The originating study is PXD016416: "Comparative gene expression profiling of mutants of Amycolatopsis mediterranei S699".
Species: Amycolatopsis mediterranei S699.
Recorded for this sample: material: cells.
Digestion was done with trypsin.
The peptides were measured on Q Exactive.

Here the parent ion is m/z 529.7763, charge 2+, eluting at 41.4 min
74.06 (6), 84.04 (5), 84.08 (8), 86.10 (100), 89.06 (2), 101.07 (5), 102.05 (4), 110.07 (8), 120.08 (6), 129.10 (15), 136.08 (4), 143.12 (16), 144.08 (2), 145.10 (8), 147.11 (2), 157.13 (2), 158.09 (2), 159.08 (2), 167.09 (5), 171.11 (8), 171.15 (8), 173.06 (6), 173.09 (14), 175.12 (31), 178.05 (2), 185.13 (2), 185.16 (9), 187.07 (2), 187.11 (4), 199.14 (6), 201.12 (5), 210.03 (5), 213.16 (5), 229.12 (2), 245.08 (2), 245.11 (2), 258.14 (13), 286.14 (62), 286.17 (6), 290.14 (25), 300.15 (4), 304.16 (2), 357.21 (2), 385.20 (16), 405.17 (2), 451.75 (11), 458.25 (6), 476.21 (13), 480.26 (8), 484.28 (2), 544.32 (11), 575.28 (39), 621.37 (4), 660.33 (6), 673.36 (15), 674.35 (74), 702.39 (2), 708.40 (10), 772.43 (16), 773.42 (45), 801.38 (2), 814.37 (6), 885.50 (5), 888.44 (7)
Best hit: DGLVVVADDR 99%
Intensity explained: 67%; Backbone bonds with an ion: 8 of 9; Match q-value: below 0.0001; Protein match: Mn-dependent transcriptional regulator (RAM_12290, A0A9R0U7T5); Measured neutral mass: 1057.538 Da; Stretches of unproven order: D1-G2
Fragment ions: Imm-L/I (86.10), y6 (674.35), b3 (286.14), y7 (773.42), y5 (575.28), y1 (175.12), y2 (290.14), internal GL-CO (143.12), b4 (385.20), a3 (258.14), y4 (476.21), internal LV-CO (185.16), internal VV-CO (171.15), internal GL (171.11), b2 (173.06), internal VV (199.14), internal LV (213.16), y3 (405.17), b5 (484.28), internal AD-CO (159.08), y1-NH3 (158.09), a4 (357.21), internal AD (187.07)
Further peaks fit a co-eluting peptide: TAIVEGLAQR, 2+, precursor 529.30. Ions: b2 (173.09), b3 (286.17), y5 (544.32), y6 (673.36), y7 (772.43)